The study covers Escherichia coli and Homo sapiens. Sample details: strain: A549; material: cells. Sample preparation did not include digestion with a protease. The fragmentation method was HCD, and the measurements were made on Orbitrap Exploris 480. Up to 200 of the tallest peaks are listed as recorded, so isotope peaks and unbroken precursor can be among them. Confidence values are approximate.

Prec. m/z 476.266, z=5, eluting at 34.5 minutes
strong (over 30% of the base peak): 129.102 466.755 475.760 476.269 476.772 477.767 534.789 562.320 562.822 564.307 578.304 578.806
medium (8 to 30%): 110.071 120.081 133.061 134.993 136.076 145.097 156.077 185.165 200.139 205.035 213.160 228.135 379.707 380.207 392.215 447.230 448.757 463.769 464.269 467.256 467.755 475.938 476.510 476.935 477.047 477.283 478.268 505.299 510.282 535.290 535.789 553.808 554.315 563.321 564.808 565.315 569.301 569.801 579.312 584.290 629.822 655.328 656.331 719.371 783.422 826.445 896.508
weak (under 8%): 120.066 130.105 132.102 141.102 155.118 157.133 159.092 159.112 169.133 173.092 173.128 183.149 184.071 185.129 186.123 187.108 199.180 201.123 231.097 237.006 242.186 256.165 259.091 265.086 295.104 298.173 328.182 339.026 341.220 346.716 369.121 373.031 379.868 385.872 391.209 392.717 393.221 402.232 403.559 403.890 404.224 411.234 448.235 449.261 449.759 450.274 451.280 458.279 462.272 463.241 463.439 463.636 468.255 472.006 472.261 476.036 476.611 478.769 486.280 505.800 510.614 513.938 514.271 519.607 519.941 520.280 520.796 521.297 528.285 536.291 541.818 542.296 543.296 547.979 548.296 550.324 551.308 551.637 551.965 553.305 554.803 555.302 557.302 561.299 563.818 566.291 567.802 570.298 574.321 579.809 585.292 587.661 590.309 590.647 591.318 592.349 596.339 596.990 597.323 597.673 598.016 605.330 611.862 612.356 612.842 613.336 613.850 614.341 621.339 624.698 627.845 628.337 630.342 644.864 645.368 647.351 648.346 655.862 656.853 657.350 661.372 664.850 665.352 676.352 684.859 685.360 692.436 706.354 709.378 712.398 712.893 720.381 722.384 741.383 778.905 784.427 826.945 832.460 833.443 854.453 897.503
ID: RGQPRYPVNSVNILKAHGRSQ
Conf.: very strong
Formula: C102H169N37O29
Calculated mass: 2376.2887 Da
Intensity explained: 43%
From protein: T-complex protein 1 subunit alpha (TCP1, P17987)
Interpreted peaks: 447.230 y(4); 584.290 y(5); 655.328 y(6); 783.422 y(7); 392.215 y(7)++; 896.508 y(8); 448.757 y(8)++; 505.299 y(9)++; 562.320 y(10)++; 712.398 y(13)++; 298.173 b(5)++; 379.707 b(6)++; 534.789 b(9)++; 578.304 b(10)++; 385.872 b(10)+++; 627.845 b(11)++; 684.859 b(12)++; 553.808 y(10)-NH3++; 741.383 b(6)-NH3; 569.301 b(10)-H2O++; 676.352 b(12)-NH3++; 476.269 precursor^5; 159.112 int. SV-CO; 187.108 int. SV; 200.139 int. KA; 228.135 int. NI; 242.186 int. LK; 341.220 int. NIL; 110.071 imm H; 136.076 imm Y; 380.207 b(6)++ isotope; 392.717 y(7)++ isotope; 448.235 y(4) isotope; 449.261 y(8)++ isotope; 449.759 y(8)++ 2nd isotope; 505.800 y(9)++ isotope; 535.290 b(9)++ isotope; 535.789 b(9)++ 2nd isotope; 536.291 b(9)++ 3rd isotope; 554.315 y(10)-NH3++ isotope; 562.822 y(10)++ isotope; 563.321 y(10)++ 2nd isotope; 563.818 y(10)++ 3rd isotope; 569.801 b(10)-H2O++ isotope; 570.298 b(10)-H2O++ 2nd isotope; 578.806 b(10)++ isotope; 579.312 b(10)++ 2nd isotope; 579.809 b(10)++ 3rd isotope; 585.292 y(5) isotope; 656.331 y(6) isotope; 685.360 b(12)++ isotope; 712.893 y(13)++ isotope; 784.427 y(7) isotope